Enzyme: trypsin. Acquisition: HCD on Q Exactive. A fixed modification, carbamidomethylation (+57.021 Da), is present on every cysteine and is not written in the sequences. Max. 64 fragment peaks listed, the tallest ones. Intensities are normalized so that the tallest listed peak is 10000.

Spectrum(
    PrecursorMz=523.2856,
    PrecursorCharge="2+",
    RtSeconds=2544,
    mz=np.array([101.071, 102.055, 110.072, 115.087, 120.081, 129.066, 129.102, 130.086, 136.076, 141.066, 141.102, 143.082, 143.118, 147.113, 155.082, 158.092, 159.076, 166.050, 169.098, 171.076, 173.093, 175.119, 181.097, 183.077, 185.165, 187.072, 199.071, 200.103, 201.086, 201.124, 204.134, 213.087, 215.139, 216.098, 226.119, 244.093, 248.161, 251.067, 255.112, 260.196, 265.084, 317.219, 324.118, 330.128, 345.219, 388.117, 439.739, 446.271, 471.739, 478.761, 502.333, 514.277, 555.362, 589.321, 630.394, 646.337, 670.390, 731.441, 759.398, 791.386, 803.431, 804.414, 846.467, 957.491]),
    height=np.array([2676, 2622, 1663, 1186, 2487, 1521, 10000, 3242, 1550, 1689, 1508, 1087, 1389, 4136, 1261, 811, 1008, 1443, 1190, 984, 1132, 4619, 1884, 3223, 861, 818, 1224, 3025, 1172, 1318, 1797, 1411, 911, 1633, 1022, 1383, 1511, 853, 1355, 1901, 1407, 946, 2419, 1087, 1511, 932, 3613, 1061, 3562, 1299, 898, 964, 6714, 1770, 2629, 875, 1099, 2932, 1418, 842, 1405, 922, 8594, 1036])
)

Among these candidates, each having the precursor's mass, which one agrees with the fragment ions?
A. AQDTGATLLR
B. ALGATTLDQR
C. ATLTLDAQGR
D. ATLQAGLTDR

Answer: A

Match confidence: confident, 99%
Marked peaks: y8 846.467, y5-H2O 555.362, y1 175.119, b2-NH3 183.077, b2 200.103, y7 731.441, imm. Q 101.071, y6 630.394, y9-H2O²⁺ 478.761, y9-NH3 957.491, parent-H2O²⁺ 514.277, y4 502.333, y1-NH3 158.092